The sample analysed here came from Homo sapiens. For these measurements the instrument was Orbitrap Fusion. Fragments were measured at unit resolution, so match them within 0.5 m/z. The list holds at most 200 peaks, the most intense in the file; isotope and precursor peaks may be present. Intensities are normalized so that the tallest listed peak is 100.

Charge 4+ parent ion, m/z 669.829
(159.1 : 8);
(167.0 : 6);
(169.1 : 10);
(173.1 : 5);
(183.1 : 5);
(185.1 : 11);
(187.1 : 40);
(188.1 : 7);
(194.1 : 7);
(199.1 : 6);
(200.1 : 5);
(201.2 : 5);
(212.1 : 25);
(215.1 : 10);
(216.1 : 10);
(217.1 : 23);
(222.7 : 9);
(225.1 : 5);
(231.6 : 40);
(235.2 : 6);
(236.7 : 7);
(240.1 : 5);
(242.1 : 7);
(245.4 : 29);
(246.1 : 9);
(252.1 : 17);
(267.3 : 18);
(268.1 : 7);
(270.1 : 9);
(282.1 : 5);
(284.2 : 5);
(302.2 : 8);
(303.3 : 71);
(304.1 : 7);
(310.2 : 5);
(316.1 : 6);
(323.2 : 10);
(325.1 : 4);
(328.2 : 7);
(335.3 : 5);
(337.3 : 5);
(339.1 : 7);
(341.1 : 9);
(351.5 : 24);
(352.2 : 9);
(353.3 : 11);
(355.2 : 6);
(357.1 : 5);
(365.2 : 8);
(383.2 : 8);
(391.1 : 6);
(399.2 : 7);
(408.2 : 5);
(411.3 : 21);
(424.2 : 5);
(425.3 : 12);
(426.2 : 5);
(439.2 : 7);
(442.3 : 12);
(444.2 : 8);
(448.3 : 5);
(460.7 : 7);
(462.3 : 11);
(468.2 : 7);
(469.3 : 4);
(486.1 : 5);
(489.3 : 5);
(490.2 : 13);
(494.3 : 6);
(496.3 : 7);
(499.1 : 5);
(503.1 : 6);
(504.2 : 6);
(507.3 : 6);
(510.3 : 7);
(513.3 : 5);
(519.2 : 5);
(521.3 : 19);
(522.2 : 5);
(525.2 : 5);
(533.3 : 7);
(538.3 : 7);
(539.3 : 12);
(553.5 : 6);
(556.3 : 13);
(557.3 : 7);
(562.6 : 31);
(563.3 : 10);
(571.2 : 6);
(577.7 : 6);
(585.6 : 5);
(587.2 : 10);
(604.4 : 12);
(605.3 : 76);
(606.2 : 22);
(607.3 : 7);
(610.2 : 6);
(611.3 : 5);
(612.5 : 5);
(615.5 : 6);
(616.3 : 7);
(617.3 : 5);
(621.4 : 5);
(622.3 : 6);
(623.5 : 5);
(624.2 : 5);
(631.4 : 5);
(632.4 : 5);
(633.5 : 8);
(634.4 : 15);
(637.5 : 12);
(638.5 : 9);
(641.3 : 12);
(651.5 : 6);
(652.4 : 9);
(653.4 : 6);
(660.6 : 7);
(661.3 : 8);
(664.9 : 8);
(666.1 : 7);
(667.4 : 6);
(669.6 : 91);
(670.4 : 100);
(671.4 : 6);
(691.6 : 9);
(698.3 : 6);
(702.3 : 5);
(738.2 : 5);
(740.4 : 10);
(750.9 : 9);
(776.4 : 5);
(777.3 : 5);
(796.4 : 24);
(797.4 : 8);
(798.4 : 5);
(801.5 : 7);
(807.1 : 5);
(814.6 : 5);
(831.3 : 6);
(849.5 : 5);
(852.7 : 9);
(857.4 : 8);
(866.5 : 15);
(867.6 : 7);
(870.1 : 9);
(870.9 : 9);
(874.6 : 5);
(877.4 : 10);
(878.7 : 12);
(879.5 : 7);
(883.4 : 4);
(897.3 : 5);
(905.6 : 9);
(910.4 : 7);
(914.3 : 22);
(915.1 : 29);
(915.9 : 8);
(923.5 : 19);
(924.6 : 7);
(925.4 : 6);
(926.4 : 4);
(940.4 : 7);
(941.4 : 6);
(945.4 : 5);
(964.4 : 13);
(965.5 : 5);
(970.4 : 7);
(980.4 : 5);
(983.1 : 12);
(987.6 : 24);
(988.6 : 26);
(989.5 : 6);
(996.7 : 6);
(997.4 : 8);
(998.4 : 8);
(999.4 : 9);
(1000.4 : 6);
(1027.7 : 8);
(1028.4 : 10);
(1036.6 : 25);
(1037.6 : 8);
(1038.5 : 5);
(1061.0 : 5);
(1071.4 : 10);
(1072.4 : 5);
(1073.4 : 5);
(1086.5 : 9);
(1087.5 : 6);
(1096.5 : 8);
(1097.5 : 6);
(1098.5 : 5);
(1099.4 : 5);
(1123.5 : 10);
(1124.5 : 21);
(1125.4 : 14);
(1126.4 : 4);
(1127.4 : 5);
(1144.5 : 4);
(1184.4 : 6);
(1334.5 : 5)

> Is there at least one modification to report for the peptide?
Yes, it bears a heavy SILAC label on R1, a heavy SILAC label on R11 and a heavy SILAC label on K22.

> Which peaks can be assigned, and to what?
212.1 = y2; 341.1 = y3; 442.3 = y4; 556.3 = y5; 945.4 = y8; 1334.5 = y11; 750.9 = y12^2+; 1036.6 = y17^2+; 353.3 = b3; 490.2 = b4; 605.3 = b5; 303.3 = b5^2+; 702.3 = b6; 351.5 = b6^2+; 849.5 = b7; 866.5 = b14^2+; 923.5 = b15^2+; 1061.0 = b17^2+; 424.2 = y4-H2O; 425.3 = b7^2+ or y4-NH3; 606.2 = b5 M+1

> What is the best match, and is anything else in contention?
R(+10.01)VSHDPFAQQR(+10.01)PYENFQNTEGK(+8.01)
Assignment confidence: 0.99
Other contenders: none found

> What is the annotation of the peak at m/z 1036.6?
The signal at m/z 1036.6 is annotated y17^2+: the last 17 residues (PFAQQRPYENFQNTEGK), charge 2+.